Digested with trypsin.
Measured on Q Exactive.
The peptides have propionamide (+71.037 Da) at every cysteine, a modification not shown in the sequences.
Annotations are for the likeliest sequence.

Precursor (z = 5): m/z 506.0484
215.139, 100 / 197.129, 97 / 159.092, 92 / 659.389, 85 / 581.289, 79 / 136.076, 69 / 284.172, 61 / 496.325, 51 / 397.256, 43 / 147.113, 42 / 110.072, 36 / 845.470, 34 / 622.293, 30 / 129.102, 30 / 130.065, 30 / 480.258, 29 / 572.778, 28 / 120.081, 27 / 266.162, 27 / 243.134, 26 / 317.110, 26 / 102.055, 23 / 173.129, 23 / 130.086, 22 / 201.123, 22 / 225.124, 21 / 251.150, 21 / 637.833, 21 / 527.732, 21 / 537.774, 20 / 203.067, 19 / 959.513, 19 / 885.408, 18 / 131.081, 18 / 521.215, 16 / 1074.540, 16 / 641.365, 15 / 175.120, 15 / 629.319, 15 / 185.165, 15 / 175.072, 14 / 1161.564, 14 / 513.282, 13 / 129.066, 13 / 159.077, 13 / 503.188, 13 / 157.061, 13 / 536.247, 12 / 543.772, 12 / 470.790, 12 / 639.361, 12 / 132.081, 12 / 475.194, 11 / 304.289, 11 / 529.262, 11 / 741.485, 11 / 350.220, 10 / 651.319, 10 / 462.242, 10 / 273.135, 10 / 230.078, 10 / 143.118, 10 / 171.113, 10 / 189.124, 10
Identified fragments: {"y1 +K": 147.113, "y2 +H": 284.172, "y4 +QT": 513.282, "y7 +DEQ": 885.408, "y8^2+ +W": 536.247, "b2 +SA": 159.077, "b10^2+": 622.293, "y1-H2O": 129.102, "y1-NH3": 130.086, "y2-H2O": 266.162, "y8-NH3^2+": 527.732, "a2": 131.081, "Imm-E": 102.055, "Imm-H": 110.072, "Imm-Y": 136.076, "Imm-W": 159.092}
Proposed peptide: SAELLHHYYEIVWDEQQTHK
Match probability: 90%
Molecular formula: C115H164N30O35 | Monoisotopic mass: 2525.1975 Da | Mass error: +3.2 ppm | Share of listed intensity explained: 31% | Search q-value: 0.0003 | Measured neutral mass: 2525.206 Da | Order not shown by the fragments: S1-A2, E3-E10, I11-V12, D14-Q16, Q17-T18
Probably co-isolated: ELLSDNWYVLHK, charge 3, m/z 506.27; its peaks: b2 243.134, y3 397.256, y4 496.325, y5 659.389, y6 845.470, y7 959.513, y8 1074.540, y9 1161.564